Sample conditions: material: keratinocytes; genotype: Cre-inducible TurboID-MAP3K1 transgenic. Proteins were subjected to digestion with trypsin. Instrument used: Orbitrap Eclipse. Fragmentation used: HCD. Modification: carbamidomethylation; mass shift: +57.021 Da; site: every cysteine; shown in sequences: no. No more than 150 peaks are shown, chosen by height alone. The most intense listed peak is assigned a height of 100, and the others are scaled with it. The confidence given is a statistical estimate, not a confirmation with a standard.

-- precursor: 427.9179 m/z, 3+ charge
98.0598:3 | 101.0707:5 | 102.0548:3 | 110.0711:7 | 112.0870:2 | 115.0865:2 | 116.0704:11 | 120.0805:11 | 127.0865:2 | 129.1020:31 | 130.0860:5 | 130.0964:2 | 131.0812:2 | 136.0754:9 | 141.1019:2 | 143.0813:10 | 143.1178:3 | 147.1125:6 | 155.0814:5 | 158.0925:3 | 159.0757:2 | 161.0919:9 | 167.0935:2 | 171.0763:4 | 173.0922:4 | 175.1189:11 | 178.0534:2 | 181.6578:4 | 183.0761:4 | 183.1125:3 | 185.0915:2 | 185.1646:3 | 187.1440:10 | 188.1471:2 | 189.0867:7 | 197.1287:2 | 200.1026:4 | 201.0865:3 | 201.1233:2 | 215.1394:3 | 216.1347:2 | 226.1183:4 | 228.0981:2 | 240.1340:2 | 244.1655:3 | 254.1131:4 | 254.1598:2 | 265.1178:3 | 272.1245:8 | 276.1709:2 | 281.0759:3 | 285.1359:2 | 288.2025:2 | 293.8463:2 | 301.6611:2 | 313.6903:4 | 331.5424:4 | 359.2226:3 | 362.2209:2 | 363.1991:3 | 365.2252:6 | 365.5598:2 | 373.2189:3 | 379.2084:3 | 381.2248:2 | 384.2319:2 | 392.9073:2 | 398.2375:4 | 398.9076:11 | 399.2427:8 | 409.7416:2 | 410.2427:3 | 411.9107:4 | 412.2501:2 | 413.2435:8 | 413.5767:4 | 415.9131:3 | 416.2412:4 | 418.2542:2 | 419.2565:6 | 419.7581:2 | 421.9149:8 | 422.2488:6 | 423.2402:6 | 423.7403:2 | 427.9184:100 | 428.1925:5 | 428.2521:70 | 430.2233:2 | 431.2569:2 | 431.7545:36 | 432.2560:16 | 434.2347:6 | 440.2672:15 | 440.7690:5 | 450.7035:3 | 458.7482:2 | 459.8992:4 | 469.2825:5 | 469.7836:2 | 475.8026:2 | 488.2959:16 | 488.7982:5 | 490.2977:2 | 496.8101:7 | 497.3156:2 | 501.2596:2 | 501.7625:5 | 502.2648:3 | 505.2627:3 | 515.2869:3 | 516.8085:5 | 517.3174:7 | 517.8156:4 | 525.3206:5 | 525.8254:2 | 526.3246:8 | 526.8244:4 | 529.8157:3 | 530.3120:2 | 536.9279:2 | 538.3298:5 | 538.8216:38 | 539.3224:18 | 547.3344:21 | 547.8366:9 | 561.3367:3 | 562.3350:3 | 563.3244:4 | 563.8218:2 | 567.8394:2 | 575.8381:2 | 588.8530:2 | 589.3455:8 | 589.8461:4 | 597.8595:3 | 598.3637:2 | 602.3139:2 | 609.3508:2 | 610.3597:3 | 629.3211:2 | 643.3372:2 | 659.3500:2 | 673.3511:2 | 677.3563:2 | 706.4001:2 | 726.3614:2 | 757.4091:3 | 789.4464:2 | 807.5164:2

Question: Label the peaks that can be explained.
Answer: 175.1189 -> y1, 373.2189 -> y3, 313.6903 -> y5^2+, 440.2672 -> y7^2+, 496.8101 -> y8^2+, 331.5424 -> y8^3+, 547.3344 -> y9^2+, 365.2252 -> y9^3+, 597.8595 -> y10^2+, 398.9076 -> y10^3+, 189.0867 -> b2, 158.0925 -> y1-NH3, 609.3508 -> y5-NH3, 431.2569 -> y7-H2O^2+, 431.7545 -> y7-NH3^2+, 488.2959 -> y8-NH3^2+, 538.3298 -> y9-H2O^2+, 538.8216 -> y9-NH3^2+, 588.8530 -> y10-H2O^2+, 589.3455 -> y10-NH3^2+, 171.0763 -> b2-H2O, 272.1245 -> b3-H2O, 161.0919 -> a2, 421.9149 -> p-H2O^3+, 427.9184 -> p^3+, 112.0870 -> imm(R-NH3), 365.5598 -> y9^3+ iso1, 399.2427 -> y10^3+ iso1, 422.2488 -> p-H2O^3+ iso1, 428.2521 -> p^3+ iso1, 432.2560 -> y7-NH3^2+ iso1, 440.7690 -> y7^2+ iso1, 488.7982 -> y8-NH3^2+ iso1, 497.3156 -> y8^2+ iso1, 539.3224 -> y9-NH3^2+ iso1, 547.8366 -> y9^2+ iso1, 589.8461 -> y10-NH3^2+ iso1, 598.3637 -> y10^2+ iso1

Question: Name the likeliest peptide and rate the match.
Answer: STTLPRPRPTR
Confidence: 0.99
Apparently also in the isolation window: NAEQFKDQADKASTR, charge 4, m/z 427.96; its peaks: 363.1991 -> y3, 434.2347 -> y4, 562.3350 -> y5, 677.3563 -> y6